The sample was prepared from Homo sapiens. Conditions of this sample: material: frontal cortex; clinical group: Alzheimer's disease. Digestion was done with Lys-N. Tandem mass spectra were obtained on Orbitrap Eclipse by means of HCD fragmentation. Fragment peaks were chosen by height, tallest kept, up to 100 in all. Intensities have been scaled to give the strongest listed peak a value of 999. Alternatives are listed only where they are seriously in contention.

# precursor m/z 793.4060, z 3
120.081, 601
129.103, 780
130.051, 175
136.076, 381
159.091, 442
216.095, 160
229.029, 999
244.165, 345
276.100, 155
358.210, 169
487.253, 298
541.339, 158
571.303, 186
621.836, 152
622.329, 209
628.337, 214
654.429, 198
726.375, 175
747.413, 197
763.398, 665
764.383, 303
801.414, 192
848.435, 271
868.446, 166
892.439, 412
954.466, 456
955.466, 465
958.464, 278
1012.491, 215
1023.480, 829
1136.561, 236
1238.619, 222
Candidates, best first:
#1 KNKGIIWGEDTLMEYLENPK [very strong, 99%]
Mods: none
Elemental formula: C107H168N26O33S
Theoretical neutral mass: 2377.1988 Da
Share of listed intensity explained: 48%
Cleavages seen: 10 of 19
Neutral mass: 2377.196 Da
Order not shown by the fragments: K1-I5, W7-D10, Y15-L16, P19-K20
Ion assignments: 129.103 (y_1-H2O) | 136.076 (imm(Y)) | 159.091 (imm(W)) | 244.165 (y_2) | 358.210 (y_3) | 487.253 (y_4) | 541.339 (b_5) | 571.303 (b_10(2+)) | 654.429 (b_6) | 763.398 (y_6) | 892.439 (y_7) | 1023.480 (y_8) | 1136.561 (y_9)